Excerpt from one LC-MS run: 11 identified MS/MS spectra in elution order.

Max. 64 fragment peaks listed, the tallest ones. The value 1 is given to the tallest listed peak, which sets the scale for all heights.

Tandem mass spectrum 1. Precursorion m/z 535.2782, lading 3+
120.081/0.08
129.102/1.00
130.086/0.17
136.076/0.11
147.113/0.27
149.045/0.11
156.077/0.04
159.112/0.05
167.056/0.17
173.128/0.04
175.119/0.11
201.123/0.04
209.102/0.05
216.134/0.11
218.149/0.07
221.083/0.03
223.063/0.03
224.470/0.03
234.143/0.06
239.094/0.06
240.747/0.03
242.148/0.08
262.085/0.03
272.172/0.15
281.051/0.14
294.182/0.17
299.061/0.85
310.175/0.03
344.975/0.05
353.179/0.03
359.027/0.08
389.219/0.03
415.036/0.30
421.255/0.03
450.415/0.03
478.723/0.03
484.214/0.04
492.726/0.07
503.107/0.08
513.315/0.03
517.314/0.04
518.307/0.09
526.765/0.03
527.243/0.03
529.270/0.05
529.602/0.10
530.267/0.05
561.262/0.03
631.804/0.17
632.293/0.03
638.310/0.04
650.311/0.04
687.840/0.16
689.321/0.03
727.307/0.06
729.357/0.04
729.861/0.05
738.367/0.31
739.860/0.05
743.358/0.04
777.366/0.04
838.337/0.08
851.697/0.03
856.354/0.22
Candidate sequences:
- KTVENLRNDMNAAK - fairly confident, 90%
Monoisotopic mass: 1602.8148 Da
Bonds covered: 6 of 13
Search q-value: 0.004
Fragment matches: 129.10 y1-H2O; 738.37 y13^2; 147.11 y1; 130.09 y1-NH3; 687.84 y12^2; 529.60 parent-NH3^3; 218.15 y2; 729.86 y13-NH3^2; 529.27 parent-H2O^3; 638.31 y11^2; 729.36 b13^2; 201.12 y2-NH3; 421.26 b7^2

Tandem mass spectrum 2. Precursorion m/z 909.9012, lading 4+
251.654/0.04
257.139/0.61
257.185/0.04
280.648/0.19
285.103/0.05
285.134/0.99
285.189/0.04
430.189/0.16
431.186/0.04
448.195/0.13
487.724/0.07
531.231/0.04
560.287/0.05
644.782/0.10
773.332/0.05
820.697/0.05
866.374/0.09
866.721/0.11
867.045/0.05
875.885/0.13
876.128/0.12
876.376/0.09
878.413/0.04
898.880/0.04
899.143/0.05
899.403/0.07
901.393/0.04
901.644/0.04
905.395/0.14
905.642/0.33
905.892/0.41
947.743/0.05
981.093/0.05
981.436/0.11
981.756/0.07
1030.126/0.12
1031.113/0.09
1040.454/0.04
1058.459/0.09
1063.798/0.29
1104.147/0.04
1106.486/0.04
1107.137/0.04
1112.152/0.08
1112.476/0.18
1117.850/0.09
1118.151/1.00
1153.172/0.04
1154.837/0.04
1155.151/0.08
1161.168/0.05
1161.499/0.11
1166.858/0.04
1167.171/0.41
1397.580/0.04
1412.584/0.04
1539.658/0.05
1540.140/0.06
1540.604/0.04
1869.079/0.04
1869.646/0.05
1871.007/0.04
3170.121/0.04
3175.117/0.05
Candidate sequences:
- HFYTFTNEHHRETYVEQEQGENANDRNDR - fairly confident, 90%
Monoisotopic mass: 3635.5799 Da
Bonds covered: 12 of 28
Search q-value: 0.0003
Fragment matches: 1118.15 y27^3; 285.13 b2; 257.14 a2; 905.89 parent-NH3^4+i; 1167.17 y28^3; 905.64 parent-NH3^4; 1063.80 y26^3; 280.65 y4^2; 430.19 y11^3; 905.40 parent-H2O^4; 448.20 b3; 1030.13 y25^3; 644.78 y11^2; 866.37 y21^3; 487.72 y8^2; 560.29 y4; 773.33 y13^2; 981.09 y24^3; 820.70 y20^3; 1154.84 b28^3; 1040.45 b8; 531.23 b4-H2O

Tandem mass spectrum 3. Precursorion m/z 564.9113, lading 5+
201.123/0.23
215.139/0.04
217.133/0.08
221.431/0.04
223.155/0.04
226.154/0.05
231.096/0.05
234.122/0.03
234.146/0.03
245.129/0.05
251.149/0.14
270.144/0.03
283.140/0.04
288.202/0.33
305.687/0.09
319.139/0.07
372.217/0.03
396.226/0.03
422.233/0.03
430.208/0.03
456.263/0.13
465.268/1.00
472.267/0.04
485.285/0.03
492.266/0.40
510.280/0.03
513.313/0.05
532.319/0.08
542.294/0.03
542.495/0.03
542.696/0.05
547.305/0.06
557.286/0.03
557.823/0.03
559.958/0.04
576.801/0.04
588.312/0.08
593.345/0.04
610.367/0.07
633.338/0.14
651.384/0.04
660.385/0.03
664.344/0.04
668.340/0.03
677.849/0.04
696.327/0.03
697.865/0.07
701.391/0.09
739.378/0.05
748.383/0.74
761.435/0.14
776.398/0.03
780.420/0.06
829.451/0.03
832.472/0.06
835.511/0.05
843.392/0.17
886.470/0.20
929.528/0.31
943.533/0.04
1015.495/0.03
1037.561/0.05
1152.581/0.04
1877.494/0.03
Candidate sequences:
- IHIGENPYKNADGLIAHAAPKPPQLR - fairly confident, 90%
Monoisotopic mass: 2819.5195 Da
Bonds covered: 10 of 25
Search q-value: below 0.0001
Fragment matches: 492.27 y23^5; 288.20 y2; 251.15 b2; 305.69 y5^2; 610.37 y5; 513.31 y4; 542.70 y25^5+2i; 835.51 y7; 593.35 y11^2; 664.34 b6; 223.16 a2; 372.22 y10^3; 557.82 y10^2; 542.29 y25^5; 542.50 y25^5+i; 696.33 b13-H2O^2
Probable co-eluting peptide: SIPATLALESK, 2+, precursor 565.33. Ions: 201.12 b2; 234.15 y2; 547.31 y5; 761.44 y7; 832.47 y8; 929.53 y9

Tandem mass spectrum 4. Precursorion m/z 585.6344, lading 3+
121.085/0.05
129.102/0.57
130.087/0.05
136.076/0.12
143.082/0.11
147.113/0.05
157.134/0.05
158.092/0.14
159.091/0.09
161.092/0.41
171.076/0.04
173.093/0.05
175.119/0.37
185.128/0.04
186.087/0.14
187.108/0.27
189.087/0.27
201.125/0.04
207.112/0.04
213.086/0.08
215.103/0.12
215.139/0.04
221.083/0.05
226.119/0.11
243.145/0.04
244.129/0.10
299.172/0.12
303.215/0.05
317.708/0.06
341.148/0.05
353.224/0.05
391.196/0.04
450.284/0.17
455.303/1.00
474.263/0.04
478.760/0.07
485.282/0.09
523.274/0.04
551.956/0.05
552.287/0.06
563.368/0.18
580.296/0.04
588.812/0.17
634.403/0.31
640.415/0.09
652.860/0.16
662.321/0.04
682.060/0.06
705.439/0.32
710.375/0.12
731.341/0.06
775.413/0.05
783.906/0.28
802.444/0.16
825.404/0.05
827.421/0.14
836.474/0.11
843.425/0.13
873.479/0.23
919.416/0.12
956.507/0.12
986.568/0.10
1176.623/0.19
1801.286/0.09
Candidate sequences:
- TSFDKPDQMAALFKR - confident, 99%
Monoisotopic mass: 1753.8821 Da
Bonds covered: 12 of 14
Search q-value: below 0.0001
Fragment matches: 161.09 a2; 175.12 y1; 705.44 y6; 634.40 y5; 783.91 y13^2; 189.09 b2; 1176.62 y10; 563.37 y4; 588.81 y10^2; 450.28 y3; 652.86 y11^2; 827.42 y14^2; 158.09 y1-NH3; 710.38 y12^2; 919.42 b8; 143.08 int AA; 836.47 y7; 244.13 int DK; 213.09 int PD; 552.29 y14^3+i; 317.71 y5^2; 303.22 y2; 157.13 int AL-CO; 353.22 y6^2; 341.15 int PDQ; 551.96 y14^3; 391.20 int FDK; 580.30 y10-NH3^2; 474.26 y8-NH3^2; 185.13 int AL; 171.08 b2-H2O

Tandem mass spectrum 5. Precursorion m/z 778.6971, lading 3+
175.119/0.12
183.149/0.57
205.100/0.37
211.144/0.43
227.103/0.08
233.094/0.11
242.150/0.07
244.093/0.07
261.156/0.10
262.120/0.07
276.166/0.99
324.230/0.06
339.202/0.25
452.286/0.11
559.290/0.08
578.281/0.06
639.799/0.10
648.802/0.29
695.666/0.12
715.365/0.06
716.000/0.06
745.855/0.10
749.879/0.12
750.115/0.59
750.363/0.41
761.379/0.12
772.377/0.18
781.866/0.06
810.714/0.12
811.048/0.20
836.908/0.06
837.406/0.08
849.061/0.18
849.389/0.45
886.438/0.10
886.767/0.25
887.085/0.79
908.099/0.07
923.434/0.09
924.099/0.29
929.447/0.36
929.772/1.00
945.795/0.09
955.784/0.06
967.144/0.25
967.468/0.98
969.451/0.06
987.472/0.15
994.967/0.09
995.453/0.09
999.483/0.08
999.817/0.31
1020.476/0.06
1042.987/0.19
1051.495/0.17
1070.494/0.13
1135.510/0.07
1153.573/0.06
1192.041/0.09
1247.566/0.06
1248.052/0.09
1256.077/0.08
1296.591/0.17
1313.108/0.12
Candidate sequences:
- TMQDSVEDFKTKYEEEINK - fairly confident, 90%
Monoisotopic mass: 2333.0733 Da
Bonds covered: 8 of 18
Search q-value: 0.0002
Fragment matches: 205.10 a2; 1042.99 y17-NH3^2; 772.38 y12^2; 1051.50 y17^2; 987.47 y16^2; 761.38 y6; 233.09 b2; 261.16 y2; 886.44 y14^2; 837.41 y13^2+i; 1153.57 y9; 836.91 y13^2

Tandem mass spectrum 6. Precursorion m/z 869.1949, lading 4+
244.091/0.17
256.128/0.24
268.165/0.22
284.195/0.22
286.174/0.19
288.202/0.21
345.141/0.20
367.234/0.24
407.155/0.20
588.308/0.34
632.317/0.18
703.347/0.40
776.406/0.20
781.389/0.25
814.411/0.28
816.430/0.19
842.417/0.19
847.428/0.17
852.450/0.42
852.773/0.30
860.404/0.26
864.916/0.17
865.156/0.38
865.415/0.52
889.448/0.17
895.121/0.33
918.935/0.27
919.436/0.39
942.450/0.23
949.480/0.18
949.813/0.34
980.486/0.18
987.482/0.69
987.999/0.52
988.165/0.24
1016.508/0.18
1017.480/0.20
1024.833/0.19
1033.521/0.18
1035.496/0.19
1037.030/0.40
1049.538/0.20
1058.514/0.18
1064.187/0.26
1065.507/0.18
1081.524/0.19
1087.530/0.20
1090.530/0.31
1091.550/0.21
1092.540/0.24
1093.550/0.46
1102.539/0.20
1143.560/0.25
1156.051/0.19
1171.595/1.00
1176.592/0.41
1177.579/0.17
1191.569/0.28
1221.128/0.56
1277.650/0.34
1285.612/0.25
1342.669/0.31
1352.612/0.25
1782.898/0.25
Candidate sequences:
- VALTENYELVGVIVHSGQAHAGHYYSFIKDR - fairly confident, 90%
Monoisotopic mass: 3472.7528 Da
Bonds covered: 11 of 30
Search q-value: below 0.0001
Fragment matches: 1171.60 y21^2; 987.48 y17^2; 1221.13 y22^2; 1093.55 y19^2; 919.44 y16^2+i; 949.81 y25^3+i; 1277.65 y23^2; 895.12 y24^3; 814.41 y22^3; 918.94 y16^2; 1064.19 y28^3; 1285.61 y10; 781.39 y21^3; 367.23 b4-H2O; 284.20 b3; 268.17 int ALT-H2O; 1091.55 y8; 407.16 int ENY; 345.14 int TEN; 286.17 int ALT; 1016.51 b9-NH3; 949.48 y25^3; 1033.52 b9

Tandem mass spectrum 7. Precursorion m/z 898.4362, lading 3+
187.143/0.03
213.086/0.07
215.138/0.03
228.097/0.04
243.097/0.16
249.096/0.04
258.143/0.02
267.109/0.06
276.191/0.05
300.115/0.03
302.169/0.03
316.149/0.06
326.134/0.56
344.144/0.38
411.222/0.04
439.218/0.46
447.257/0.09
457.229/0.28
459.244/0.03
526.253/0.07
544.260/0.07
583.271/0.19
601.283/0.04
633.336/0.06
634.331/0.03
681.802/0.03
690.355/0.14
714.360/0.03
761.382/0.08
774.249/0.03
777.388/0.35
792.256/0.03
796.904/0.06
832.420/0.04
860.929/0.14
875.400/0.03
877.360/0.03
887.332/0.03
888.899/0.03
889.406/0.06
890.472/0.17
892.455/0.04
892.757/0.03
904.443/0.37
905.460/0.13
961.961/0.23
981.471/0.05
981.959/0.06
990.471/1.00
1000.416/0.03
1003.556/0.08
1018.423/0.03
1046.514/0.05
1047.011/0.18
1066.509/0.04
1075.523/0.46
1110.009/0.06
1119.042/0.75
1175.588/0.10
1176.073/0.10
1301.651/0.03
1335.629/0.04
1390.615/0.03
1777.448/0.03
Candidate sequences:
- (ac)-AETLSGLGDSGAAGAAALSSASSETGTRR - fairly confident, 90%
Monoisotopic mass: 2692.2900 Da
Bonds covered: 13 of 28
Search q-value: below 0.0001
Fragment matches: 990.47 y22^2; 1119.04 y25^2; 326.13 b3-H2O; 1075.52 y24^2; 439.22 b4-H2O; 344.14 b3; 904.44 y20^2; 457.23 b4; 961.96 y21^2; 583.27 b6-H2O; 1047.01 y23^2; 243.10 b2; 860.93 y19^2; 1175.59 y26^2; 761.38 y16^2; 526.25 y10^2; 544.26 b5; 316.15 a3; 796.90 y17^2; 981.96 y22-NH3^2; 981.47 y22-H2O^2; 832.42 y18^2; 1066.51 y24-H2O^2; 601.28 b6; 714.36 b7; 187.14 int TL-CO; 215.14 int TL; 892.76 parent-NH3^3; 302.17 int TLS; 258.14 int LSG

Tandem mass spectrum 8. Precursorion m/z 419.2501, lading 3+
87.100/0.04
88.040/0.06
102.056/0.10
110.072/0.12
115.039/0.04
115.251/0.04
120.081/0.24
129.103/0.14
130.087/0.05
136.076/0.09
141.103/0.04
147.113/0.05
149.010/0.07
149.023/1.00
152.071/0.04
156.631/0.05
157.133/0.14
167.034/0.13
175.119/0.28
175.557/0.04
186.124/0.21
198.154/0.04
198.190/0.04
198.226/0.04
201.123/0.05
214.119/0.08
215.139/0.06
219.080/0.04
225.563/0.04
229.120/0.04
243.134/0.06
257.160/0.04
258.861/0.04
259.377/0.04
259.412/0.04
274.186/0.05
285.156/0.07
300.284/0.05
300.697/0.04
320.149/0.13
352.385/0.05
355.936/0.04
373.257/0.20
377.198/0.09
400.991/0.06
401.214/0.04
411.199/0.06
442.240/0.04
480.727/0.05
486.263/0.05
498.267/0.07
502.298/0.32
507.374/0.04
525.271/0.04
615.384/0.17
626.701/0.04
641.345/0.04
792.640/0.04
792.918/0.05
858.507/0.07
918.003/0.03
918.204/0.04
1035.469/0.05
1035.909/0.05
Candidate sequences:
- NVALSGVLEVVR - confident, 99%
Monoisotopic mass: 1254.7296 Da
Bonds covered: 8 of 11
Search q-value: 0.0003
Fragment matches: 502.30 y4; 175.12 y1; 186.12 a2; 373.26 y3; 615.38 y5; 102.06 E immonium; 214.12 b2; 285.16 b3; 858.51 y8; 274.19 y2; 257.16 a3; 525.27 b6-NH3

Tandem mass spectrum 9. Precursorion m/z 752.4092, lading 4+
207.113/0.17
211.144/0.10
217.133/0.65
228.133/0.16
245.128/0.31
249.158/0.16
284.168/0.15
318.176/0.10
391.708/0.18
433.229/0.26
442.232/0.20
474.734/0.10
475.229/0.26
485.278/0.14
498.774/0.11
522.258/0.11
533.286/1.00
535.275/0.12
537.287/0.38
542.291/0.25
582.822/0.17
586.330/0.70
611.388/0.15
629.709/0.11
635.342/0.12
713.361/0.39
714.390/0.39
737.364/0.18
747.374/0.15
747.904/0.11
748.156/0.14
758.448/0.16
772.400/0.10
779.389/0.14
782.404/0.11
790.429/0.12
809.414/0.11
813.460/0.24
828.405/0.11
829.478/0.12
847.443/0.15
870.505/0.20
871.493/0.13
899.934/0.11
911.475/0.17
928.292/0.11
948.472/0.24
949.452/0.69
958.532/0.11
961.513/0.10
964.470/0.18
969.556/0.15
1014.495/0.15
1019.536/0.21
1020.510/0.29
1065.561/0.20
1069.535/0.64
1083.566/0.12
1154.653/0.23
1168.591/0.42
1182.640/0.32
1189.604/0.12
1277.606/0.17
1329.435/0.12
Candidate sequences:
- LILREASSVSEELHKEVQEAFLTLHK - fairly confident, 90%
Monoisotopic mass: 3005.6186 Da
Bonds covered: 9 of 25
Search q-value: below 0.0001
Fragment matches: 714.39 b13^2; 1019.54 y17^2; 870.51 b8; 911.48 b16^2; 758.45 y6; 969.56 b9; 611.39 y5; 284.17 y2; 748.16 parent-NH3^4; 790.43 y13^2; 1189.60 b21-H2O^2; 829.48 y7; 747.90 parent-H2O^4; 958.53 y8
Probable co-eluting peptide: MRPHIFTLSVPFPTPLEAEIAHGSLAPDAEPHQR, 5+, precursor 753.19. Ions: 522.26 b4; 537.29 y4; 635.34 b5; 737.36 y6; 782.40 b6; 1083.57 b9; 1182.64 b10

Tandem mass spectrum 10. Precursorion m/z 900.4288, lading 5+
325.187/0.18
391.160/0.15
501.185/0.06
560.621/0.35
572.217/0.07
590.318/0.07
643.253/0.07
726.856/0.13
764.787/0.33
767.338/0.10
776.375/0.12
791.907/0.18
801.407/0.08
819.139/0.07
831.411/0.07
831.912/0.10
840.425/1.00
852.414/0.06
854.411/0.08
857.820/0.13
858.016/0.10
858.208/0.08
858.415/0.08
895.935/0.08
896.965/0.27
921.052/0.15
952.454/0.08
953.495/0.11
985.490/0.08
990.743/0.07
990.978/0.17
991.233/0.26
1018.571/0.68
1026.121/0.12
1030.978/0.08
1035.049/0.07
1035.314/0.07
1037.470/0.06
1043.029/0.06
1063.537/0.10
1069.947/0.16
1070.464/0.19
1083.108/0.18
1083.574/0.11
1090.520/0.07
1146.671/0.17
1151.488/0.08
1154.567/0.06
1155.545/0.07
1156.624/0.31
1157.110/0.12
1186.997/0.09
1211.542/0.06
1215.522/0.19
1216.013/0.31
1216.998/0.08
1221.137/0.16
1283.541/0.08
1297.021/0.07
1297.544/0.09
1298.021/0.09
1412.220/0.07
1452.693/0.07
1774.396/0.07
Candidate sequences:
- (pyro)-QHEEFIWLHDSFVENEDYAGYIIPPAPPRPDFDASREK - fairly confident, 90%
Monoisotopic mass: 4497.0978 Da
Bonds covered: 11 of 37
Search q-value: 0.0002
Fragment matches: 840.43 y15^2; 560.62 y15^3; 1216.01 b20^2+i; 896.97 y16^2; 1215.52 b20^2; 791.91 y14^2; 1069.95 b17^2; 953.50 y17^2; 767.34 b6; 1063.54 y19^2; 831.91 y15-NH3^2; 1187.00 b19^2; 1151.49 b18^2; 1035.05 y18^2; 590.32 y5; 1297.02 b21^2; 831.41 y15-H2O^2; 852.41 y7

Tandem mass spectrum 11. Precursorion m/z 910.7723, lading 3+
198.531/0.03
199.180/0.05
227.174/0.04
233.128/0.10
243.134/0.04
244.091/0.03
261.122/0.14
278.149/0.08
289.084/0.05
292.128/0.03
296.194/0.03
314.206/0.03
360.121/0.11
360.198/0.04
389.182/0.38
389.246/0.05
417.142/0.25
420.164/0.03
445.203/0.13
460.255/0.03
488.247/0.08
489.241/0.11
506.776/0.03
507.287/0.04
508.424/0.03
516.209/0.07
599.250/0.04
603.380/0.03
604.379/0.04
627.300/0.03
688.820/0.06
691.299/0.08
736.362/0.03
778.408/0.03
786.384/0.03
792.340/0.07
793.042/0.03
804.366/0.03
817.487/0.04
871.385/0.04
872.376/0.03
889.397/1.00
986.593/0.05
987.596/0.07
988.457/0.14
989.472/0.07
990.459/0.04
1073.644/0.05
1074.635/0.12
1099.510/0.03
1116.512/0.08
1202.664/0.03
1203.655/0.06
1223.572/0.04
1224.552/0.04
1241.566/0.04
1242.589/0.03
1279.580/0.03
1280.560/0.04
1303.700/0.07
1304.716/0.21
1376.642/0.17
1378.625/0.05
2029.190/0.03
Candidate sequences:
- LLSYMGLDFNSLPYQVPTSDEGGAR - confident, 99%
Monoisotopic mass: 2729.3007 Da
Bonds covered: 13 of 24
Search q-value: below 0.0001
Fragment matches: 889.40 y9; 389.18 int PYQ; 1376.64 y13; 988.46 y10; 261.12 int PY; 445.20 y9^2; 489.24 y5; 233.13 int PY-CO; 488.25 int PYQV; 691.30 y7; 1116.51 y11; 792.34 y8; 688.82 y13^2; 199.18 a2; 360.20 y4; 871.39 y9-H2O; 1223.57 b11-H2O; 1241.57 b11; 1224.55 b11-NH3; 227.17 b2; 244.09 int EGG; 296.19 b3-H2O; 778.41 b7; 1279.58 y12; 314.21 b3; 1099.51 y11-NH3; 736.36 y14-H2O^2; 292.13 int YQ; 872.38 y9-NH3

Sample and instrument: The sample was prepared from Homo sapiens. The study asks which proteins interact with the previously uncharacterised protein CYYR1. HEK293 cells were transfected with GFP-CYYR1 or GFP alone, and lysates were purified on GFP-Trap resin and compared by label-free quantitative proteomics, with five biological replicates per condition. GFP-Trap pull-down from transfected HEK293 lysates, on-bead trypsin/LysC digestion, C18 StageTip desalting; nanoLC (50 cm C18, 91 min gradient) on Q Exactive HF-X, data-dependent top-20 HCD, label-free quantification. Sample conditions: strain: HEK293; material: cell lysate; extract: GFP-Trap affinity pull-down. The proteins underwent trypsin digestion. Fragmentation by HCD; spectra measured on Q Exactive HF-X.